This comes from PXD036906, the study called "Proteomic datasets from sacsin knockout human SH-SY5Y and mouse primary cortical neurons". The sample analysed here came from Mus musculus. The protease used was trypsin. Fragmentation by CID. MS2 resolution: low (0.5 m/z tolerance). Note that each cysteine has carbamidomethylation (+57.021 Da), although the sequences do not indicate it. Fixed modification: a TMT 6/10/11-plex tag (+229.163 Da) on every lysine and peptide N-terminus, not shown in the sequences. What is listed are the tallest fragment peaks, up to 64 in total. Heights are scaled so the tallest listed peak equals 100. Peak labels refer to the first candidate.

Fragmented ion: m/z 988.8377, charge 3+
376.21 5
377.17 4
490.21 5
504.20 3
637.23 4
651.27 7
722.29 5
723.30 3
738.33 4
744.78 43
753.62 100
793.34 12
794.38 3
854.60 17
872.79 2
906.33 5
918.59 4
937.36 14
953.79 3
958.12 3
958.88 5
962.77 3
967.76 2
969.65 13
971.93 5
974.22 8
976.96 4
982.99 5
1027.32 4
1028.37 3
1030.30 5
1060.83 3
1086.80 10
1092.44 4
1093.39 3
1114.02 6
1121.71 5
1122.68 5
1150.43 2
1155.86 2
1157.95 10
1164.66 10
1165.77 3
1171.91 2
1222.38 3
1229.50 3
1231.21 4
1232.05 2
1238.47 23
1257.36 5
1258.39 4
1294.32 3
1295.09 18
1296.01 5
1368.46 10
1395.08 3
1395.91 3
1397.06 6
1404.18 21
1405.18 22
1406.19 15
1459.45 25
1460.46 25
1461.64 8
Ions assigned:
376.21: y1+ +K
504.20: y2+ +Q
651.27: y3+ +F
722.29: y4+ +A
793.34: y5+ +A
1092.44: y7+ +WI
753.62: y10++ +QRE
854.60: y12++ +SD
969.65: y14++ +TE
1114.02: y16++ +CE
1164.66: y17++ +T
1238.47: y18++ +F
490.21: b2+ +FL
637.23: b3+ +F
738.33: b4+ +T
1027.32: b6+ +CE
1459.45: b10+
937.36: b13++ +QRE
1086.80: b15++ +WI
1157.95: b17++ +AA
1231.21: b18++ +F
744.78: y10-H2O++ or y10-NH3++
1295.09: b19++ or y19++
723.30: y4+ isotope
1028.37: b6+ isotope
1093.39: y7+ isotope
1460.46: b10+ isotope
Proposed sequence: FLFTCETESDQREWIAAFQK
Confidence: very high
Monoisotopic mass: 2963.4893 Da; Share of listed intensity explained: 66%; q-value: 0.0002; Protein match: ArfGAP with dual PH domains 1 (Adap1, E9PY16); Taxon: Mus musculus; Residues the ladder does not order: F1-L2, C5-E6, T7-E8, S9-D10, Q11-E13, W14-I15